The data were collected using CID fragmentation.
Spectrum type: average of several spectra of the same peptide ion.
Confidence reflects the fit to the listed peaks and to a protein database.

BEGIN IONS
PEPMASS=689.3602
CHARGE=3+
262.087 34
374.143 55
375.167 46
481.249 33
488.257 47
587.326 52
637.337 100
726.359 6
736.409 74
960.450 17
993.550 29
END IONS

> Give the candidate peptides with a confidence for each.
NM[Oxidation]IIVPEM[Oxidation]IGSIVGVYNGK (99%)

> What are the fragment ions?
262.087 = b2, 374.143 = int(PEM[Oxidation]), 375.167 = b3, 481.249 = y4, 488.257 = b4, 587.326 = b5, 637.337 = y6, 736.409 = y7, 960.450 = b8, 993.550 = y10

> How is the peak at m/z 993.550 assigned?
What appears at m/z 993.550 is y10, namely the last 10 residues (GSIVGVYNGK), charge 1+.